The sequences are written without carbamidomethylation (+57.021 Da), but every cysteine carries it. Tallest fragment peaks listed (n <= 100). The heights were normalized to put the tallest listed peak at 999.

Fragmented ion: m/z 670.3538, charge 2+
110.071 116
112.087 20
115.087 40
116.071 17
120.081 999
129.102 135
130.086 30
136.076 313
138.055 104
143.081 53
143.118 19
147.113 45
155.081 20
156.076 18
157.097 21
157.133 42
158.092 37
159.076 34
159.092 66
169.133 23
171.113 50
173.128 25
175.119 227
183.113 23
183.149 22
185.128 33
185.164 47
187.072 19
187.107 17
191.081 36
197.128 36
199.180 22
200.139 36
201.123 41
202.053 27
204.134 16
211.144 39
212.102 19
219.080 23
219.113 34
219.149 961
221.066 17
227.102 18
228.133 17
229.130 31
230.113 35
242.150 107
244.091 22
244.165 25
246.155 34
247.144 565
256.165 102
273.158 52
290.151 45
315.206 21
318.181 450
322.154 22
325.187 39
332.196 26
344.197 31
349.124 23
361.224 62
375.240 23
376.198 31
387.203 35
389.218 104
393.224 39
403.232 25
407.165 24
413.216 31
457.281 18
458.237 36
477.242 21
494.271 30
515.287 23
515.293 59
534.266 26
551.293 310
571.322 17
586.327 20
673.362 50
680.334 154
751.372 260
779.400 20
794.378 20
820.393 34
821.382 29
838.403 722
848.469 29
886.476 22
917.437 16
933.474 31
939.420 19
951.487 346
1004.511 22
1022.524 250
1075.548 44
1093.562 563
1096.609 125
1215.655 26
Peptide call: FVAALSAEGTFAR
Conf.: 99%
Next best: none found
Modifications: none; Chemical formula: C61H94N16O18; Bonds covered: 11 of 12; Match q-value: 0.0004
Ions assigned:
F immonium 120.081
a2+ 219.149
y8+ 838.403
b2+ 247.144
y11+ 1093.562
b3+ 318.181
y9+ 951.487
y5+ 551.293
y7+ 751.372
y10+ 1022.524
y1+ 175.119
y6+ 680.334
internal VAA 242.150
b4+ 389.218
internal AAL 256.165
a4+ 361.224
internal AA 143.081
internal VA 171.113
y11-H2O+ 1075.548
internal AL-CO 157.133
internal LS 201.123
internal AA-CO 115.087
y3+ 393.224
y1-NH3+ 158.092
y2+ 246.155
internal SA 159.076
y8-H2O+ 820.393
internal FA 219.113
internal AL 185.128
y3-NH3+ 376.198
b2-H2O+ 229.130
y9-H2O+ 933.474
y4+ 494.271
y8-NH3+ 821.382
y5-NH3+ 534.266
internal LS-CO 173.128
internal LS-H2O 183.113
y10-H2O+ 1004.511
y4-NH3+ 477.242
R-NH3 immonium 112.087
internal VA-CO 143.118
internal EG 187.072
b6-H2O+ 571.322

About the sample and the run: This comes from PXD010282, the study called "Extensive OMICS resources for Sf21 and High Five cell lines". Species listed for the study: Spodoptera frugiperda and Trichoplusia ni. Conditions of this sample: strain: Sf21; material: cells; extract: tryptic peptides, high pH reversed-phase prefractionated; method: MaxQuant Andromeda peak list, HCD FTMS. Proteins were subjected to digestion with trypsin. Peaks come from MaxQuant's processed lists, in which most multiply charged fragments are given as 1+.